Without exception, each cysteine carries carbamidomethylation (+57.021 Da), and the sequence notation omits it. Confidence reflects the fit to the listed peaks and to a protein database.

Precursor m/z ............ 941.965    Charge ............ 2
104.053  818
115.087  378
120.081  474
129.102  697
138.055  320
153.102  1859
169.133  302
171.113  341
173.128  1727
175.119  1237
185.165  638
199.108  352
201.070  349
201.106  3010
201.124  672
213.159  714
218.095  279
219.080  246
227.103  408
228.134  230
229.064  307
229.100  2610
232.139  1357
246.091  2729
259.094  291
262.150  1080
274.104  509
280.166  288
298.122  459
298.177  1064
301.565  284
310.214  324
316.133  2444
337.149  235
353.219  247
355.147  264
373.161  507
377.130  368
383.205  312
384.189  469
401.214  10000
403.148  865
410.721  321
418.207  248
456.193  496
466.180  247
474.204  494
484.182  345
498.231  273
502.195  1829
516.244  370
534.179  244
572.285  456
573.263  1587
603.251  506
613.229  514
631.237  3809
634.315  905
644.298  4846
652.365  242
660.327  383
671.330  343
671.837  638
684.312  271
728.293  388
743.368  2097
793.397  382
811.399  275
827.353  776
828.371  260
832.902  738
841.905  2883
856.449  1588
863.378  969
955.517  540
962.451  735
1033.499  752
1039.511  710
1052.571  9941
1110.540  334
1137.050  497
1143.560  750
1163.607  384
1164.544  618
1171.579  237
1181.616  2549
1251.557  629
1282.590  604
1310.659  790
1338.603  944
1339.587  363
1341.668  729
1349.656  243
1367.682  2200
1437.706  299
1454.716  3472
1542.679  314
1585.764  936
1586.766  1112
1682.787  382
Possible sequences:
#1 SLPMSGEDPVLIAGDPER (0.98)
Chemical formula: C80H131N21O29S
Intensity explained: 44%
Backbone bonds with an ion: 11 of 17
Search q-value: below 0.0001
Protein: Malate dehydrogenase (DPMN_194570, A0A9D3Y5U9)
Neutral mass: 1881.915 Da
Order not fixed by the main ion series: S1-L2, D8-I12, P16-E17
Annotated peaks: [(104.05, "immonium M"), (173.13, "a2"), (175.12, "y1"), (201.12, "b2"), (274.10, "int SGE"), (280.17, "b3-H2O"), (298.12, "int PMS-H2O"), (298.18, "b3"), (310.21, "int PVL"), (316.13, "int PMS"), (383.21, "y3-H2O"), (384.19, "y3-NH3"), (401.21, "y3"), (498.23, "b5-H2O"), (502.20, "int PMSGE"), (516.24, "b5"), (573.26, "b6"), (644.30, "y6"), (684.31, "b7-H2O"), (832.90, "y16-H2O++"), (841.91, "y16++"), (1163.61, "y11-H2O"), (1181.62, "y11"), (1310.66, "b13"), (1349.66, "b14-H2O"), (1367.68, "b14"), (1437.71, "y14-NH3"), (1454.72, "y14"), (1585.76, "y15"), (1586.77, "y15 iso1"), (1682.79, "y16")]
Probable co-eluting peptide: LVEGFSSMAVNDGSLDSR (2+, m/z 942.45): b2 213.16, y2 262.15, y6 634.32, y8 863.38, y9 962.45, y12 1251.56, y15 1542.68

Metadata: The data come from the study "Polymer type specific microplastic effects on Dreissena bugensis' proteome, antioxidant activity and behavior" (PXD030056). The sample under study is from Dreissena rostriformis bugensis. Sample conditions: material: digestive gland. Protease for the digest: trypsin. Source instrument: Q Exactive HF-X.